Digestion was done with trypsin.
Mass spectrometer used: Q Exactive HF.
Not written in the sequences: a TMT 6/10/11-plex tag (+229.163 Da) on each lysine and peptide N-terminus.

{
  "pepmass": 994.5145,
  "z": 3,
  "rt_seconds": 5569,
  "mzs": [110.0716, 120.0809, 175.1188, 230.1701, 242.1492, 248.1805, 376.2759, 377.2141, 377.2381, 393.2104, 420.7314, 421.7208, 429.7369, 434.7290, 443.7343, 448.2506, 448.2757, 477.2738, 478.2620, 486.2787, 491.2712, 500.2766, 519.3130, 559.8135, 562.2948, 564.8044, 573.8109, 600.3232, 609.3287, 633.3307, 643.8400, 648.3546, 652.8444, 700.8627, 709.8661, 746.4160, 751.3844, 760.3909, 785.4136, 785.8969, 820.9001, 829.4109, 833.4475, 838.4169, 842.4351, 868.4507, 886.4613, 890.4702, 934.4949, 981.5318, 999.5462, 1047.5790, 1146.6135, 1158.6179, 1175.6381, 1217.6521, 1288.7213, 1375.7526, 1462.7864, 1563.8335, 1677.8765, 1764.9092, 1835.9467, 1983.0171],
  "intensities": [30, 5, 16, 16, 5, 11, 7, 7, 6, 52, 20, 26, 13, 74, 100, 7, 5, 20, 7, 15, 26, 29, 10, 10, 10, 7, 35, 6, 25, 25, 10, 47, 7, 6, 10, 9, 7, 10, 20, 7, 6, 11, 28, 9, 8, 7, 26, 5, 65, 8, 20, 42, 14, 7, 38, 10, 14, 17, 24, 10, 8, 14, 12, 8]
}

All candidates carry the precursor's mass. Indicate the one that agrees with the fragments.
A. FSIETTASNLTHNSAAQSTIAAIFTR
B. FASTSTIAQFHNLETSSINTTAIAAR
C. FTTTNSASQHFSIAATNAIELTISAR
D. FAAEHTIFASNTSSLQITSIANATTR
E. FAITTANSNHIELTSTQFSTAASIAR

D; FAAEHTIFASNTSSLQITSIANATTR.

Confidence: very high, 99%
Matched peaks: 175.1188 (y1) | 377.2141 (y3) | 448.2506 (y4) | 562.2948 (y5) | 633.3307 (y6) | 746.4160 (y7) | 833.4475 (y8) | 934.4949 (y9) | 1047.5790 (y10) | 1175.6381 (y11) | 1288.7213 (y12) | 1375.7526 (y13) | 1462.7864 (y14) | 1563.8335 (y15) | 1677.8765 (y16) | 1764.9092 (y17) | 1835.9467 (y18) | 1983.0171 (y19) | 377.2381 (b1) | 448.2757 (b2) | 519.3130 (b3) | 648.3546 (b4) | 785.4136 (b5) | 393.2104 (b5++) | 886.4613 (b6) | 443.7343 (b6++) | 999.5462 (b7) | 500.2766 (b7++) | 1146.6135 (b8) | 573.8109 (b8++) | 1217.6521 (b9) | 609.3287 (b9++) | 652.8444 (b10++) | 709.8661 (b11++) | 760.3909 (b12++) | 1158.6179 (y11-NH3) | 868.4507 (b6-H2O) | 434.7290 (b6-H2O++) | 981.5318 (b7-H2O) | 491.2712 (b7-H2O++) | 564.8044 (b8-H2O++) | 600.3232 (b9-H2O++) | 643.8400 (b10-H2O++) | 700.8627 (b11-H2O++) | 751.3844 (b12-H2O++) | 838.4169 (b14-H2O++) | 242.1492 (internal LQ) | 110.0716 (imm H) | 120.0809 (imm F) | 230.1701 (intact tag)